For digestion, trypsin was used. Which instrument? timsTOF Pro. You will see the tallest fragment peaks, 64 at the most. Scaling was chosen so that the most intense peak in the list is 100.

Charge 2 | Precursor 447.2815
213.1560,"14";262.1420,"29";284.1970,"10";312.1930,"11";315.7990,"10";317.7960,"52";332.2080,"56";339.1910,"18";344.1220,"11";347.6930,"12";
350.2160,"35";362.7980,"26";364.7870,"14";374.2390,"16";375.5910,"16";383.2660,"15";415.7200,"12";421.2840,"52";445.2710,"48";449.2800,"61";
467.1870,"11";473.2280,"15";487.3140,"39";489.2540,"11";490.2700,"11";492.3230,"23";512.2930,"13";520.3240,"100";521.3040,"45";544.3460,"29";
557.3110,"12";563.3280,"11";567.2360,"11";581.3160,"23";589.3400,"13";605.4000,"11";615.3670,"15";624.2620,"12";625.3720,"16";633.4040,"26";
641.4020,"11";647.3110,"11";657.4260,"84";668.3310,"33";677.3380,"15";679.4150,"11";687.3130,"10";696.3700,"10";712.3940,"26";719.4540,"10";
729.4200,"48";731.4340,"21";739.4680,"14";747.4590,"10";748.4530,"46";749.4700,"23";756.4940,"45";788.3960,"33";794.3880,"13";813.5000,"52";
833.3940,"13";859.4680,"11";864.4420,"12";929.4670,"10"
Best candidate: HVIVAINK (near certain, 99%)
Modified residues: none
Monoisotopic mass: 892.5494 Da
Precursor error: -1.1 ppm
Explained intensity: 38%
Backbone bonds with an ion: 7 of 7
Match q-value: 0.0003
Precursor neutral mass: 892.548 Da
Order not shown by the fragments: none
Peak labels: y3 = 374.2390, y4 = 445.2710, y5 = 544.3460, y6 = 657.4260, y7 = 756.4940, b3 = 350.2160, b4 = 449.2800, b5 = 520.3240, b6 = 633.4040, b7 = 747.4590, y7-NH3 = 739.4680, b3-H2O = 332.2080, a5 = 492.3230, a7 = 719.4540, internal IVA = 284.1970, internal VIVA = 383.2660